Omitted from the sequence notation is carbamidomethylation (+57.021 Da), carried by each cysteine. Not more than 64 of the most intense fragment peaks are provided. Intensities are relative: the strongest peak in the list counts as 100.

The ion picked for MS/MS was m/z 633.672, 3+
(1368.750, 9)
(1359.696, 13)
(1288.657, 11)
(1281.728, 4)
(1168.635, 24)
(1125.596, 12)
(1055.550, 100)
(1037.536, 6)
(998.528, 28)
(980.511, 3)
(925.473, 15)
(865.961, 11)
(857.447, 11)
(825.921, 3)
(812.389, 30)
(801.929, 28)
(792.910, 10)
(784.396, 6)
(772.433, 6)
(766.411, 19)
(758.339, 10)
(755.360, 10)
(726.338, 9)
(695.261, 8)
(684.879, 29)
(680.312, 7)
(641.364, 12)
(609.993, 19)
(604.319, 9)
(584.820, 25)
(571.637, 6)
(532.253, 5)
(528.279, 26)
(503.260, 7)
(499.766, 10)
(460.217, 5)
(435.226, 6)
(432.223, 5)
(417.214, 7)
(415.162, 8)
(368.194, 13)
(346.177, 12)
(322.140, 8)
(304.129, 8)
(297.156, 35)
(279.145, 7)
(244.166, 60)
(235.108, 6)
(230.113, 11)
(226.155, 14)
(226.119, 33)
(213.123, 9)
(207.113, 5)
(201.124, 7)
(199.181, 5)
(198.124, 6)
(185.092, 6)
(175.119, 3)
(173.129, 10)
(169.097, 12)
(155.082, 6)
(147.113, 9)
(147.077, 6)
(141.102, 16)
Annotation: 1055.550 [y10+]; 244.166 [y2+]; 297.156 [b3+]; 226.119 [int PQ]; 684.879 [y13++]; 801.929 [y15++]; 998.528 [b10+]; 528.279 [y10++]; 584.820 [y11++]; 1168.635 [y11+]; 609.993 [y17+++]; 766.411 [y14++]; 141.102 [a2+]; 226.155 [y2-H2O+]; 368.194 [b4+]; 169.097 [b2+]; 641.364 [y12++]; 865.961 [y16++]; 857.447 [y16-NH3++]; 499.766 [y9++]; 173.129 [int SL-CO]; 147.113 [y1+]; 1368.750 [y13+]; 322.140 [int AYS]; 304.129 [int AYS-H2O]; 279.145 [b3-H2O+]; 201.124 [int SL]; 772.433 [y7+]; 155.082 [int GP]; 235.108 [int AY]; 435.226 [int AYSL]; 1037.536 [y10-H2O+]; 198.124 [int PQ-CO]; 460.217 [int PQAY]; 207.113 [int AY-CO]; 1281.728 [y12+]
Leading candidate: APQAYSLIGPEVRGSEPK
Confidence: 99%
Also possible: none
Molecular formula: C84H135N23O27
Explained intensity: 72%
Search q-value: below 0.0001
From protein: CXADR-like membrane protein (Clmp, Q8R373)
Neutral mass: 1897.994 Da
Order taken from the database: V12-E16

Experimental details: There was no protease digestion in this experiment. The instrument used was Q Exactive.